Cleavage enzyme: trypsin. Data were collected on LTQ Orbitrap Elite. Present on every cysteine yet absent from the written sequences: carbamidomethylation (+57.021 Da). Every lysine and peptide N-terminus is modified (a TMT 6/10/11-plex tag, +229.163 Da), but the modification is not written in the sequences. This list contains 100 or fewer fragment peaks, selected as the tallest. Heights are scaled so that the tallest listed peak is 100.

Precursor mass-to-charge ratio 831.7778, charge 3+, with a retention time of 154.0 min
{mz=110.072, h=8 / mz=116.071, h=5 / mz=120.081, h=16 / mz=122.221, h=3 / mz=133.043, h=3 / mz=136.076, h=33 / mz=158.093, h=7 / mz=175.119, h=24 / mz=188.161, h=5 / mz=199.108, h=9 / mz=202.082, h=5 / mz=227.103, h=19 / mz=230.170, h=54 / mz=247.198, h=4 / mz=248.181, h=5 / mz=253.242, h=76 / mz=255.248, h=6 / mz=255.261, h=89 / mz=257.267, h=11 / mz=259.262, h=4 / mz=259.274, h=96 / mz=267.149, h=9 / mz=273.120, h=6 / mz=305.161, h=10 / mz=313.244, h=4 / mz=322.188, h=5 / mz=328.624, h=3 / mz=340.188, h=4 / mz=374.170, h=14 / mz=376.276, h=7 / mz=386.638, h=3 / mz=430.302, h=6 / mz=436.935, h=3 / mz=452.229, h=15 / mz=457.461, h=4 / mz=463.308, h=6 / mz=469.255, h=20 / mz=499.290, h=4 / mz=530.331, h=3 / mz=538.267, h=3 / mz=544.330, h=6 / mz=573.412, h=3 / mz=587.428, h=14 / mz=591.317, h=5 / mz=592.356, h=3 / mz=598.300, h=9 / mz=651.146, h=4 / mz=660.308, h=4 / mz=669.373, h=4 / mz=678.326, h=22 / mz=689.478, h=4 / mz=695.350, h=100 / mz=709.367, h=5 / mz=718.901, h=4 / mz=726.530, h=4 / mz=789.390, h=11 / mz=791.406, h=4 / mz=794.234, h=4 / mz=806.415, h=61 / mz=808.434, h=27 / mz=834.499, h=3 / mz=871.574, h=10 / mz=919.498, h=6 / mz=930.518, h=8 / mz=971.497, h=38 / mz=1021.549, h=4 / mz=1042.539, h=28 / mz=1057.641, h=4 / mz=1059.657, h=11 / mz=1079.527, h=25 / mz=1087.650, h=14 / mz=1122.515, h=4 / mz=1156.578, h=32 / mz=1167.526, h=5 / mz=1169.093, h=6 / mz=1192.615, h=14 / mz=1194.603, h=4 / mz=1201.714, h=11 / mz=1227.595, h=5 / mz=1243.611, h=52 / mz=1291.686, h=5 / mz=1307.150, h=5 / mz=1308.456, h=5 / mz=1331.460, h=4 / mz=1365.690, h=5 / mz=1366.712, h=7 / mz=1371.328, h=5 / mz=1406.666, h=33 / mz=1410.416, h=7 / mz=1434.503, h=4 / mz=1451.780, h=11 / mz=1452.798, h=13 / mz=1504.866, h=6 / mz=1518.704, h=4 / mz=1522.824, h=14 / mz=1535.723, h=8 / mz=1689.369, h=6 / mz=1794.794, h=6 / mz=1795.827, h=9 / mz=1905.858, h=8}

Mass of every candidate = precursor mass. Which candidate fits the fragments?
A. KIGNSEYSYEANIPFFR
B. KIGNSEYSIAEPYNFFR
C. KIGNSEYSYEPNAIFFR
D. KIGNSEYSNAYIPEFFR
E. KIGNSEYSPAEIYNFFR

Answer: D
Matched b and y ion counts: 12 for A, 12 for B, 12 for C, 19 for D and 12 for E.

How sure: 99%
Peak identities:
695.350 y5
230.170 intact tag
1243.611 y10
971.497 y7
1406.666 y11
136.076 imm. Y
1156.578 y9
1042.539 y8
808.434 y6
175.119 y1
678.326 y5-17
469.255 y3
227.103 internal PE
120.081 imm. F
452.229 y3-17
1087.650 b6
1522.824 b10
374.170 internal PEF
587.428 b1
1451.780 b9
1059.657 a6
871.574 b4
305.161 y2-17
199.108 internal PE-28
598.300 y4
1535.723 y12
158.093 y1-17
273.120 internal SNA
544.330 b6^2
322.188 y2
202.082 internal NS
1518.704 y12-17
791.406 y6-17
669.373 b8^2
340.188 internal IPE